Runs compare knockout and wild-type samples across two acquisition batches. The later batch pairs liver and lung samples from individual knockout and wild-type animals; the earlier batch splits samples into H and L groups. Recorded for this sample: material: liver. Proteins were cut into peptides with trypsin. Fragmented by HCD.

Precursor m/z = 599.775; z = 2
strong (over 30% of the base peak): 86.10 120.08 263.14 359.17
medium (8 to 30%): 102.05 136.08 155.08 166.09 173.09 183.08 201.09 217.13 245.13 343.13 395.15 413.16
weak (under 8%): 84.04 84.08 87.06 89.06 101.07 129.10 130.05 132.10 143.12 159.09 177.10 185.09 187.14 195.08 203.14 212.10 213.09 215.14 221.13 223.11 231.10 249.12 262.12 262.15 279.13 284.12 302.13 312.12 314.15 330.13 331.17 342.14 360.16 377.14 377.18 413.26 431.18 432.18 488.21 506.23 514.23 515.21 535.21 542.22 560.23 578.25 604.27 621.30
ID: EAETFPFNPF
Probability correct: 0.99
Close rivals: none
Observed mass: 1197.535 Da
Order not fixed by the main ion series: E1-A2, P6-F7
Interpreted peaks:
84.04: E-H2O immonium
87.06: N immonium
102.05: a1
120.08: F immonium
166.09: y1
173.09: a2
183.08: b2-H2O
201.09: b2
212.10: int(NP)
213.09: int(ET-H2O)
221.13: int(TF-CO)
231.10: int(ET)
245.13: y2-H2O
249.12: int(TF)
262.12: int(FN)
263.14: y2
302.13: a3
312.12: b3-H2O
330.13: b3
359.17: y3-H2O
360.16: y3-NH3
377.18: y3
413.16: b4-H2O
431.18: b4
560.23: b5-H2O
578.25: b5
604.27: y5-NH3
621.30: y5